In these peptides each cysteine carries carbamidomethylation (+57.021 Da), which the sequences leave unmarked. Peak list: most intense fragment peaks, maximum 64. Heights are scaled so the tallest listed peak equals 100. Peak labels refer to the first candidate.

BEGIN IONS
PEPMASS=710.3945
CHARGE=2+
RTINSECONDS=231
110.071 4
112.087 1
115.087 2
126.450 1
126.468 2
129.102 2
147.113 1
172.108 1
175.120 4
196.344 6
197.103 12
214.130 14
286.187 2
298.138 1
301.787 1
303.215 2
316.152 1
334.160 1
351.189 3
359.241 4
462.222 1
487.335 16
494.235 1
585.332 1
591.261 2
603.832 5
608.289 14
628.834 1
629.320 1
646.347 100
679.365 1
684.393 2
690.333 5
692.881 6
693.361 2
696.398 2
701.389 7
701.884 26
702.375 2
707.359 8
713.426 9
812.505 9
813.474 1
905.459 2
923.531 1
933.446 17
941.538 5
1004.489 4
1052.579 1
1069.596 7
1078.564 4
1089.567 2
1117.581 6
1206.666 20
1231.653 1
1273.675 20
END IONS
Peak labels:
y1+	147.113
y2+	303.215
y4+	487.335
y6+	713.426
y7+	812.505
y8+	941.538
y9+	1069.596
y10+	1206.666
y10++	603.832
b2+	214.130
b3+	351.189
b5+	608.289
b6+	707.359
b8+	933.446
b9+	1004.489
b10+	1117.581
b11+	1273.675
y1-H2O+	129.102
y2-NH3+	286.187
y6-NH3+	696.398
y8-H2O+	923.531
y9-NH3+	1052.579
b2-NH3+	197.103
b3-NH3+	334.160
b4-NH3+	462.222
b5-NH3+	591.261
b6-NH3+	690.333
b9-NH3++	494.235
b11-NH3++	628.834
a6+	679.365
a8+	905.459
precursor-H2O++	701.389
precursor-NH3++	701.884
int. PEA	298.138
imm. H	110.071
imm. R-NH3	112.087
Peptide: GRHQEVPEALRK
Probability: 0.99
Calculated monoisotopic mass: 1418.7742 Da | Precursor error: +0.1 ppm | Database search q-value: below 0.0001 | Protein: Uncharacterized protein (SMACR_05977, A0A8S8ZUR8) | Protein positions: 178-189 | Organism: Sordaria macrospora | Order not fixed by the main ion series: G1-R2, P7-E8

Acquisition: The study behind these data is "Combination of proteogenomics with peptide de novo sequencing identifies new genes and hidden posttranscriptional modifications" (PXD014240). Sample: Sordaria macrospora. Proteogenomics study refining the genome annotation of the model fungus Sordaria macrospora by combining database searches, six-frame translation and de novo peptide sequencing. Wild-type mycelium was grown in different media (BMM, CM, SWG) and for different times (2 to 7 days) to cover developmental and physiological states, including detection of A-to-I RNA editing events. Sample conditions: strain: R19027 (wild type); genotype: wild type; genome: PRJNA391581; material: mycelium; time: 7 days; medium: BMM liquid medium; method: trypsin digestion, pH 8. The sample was digested using trypsin.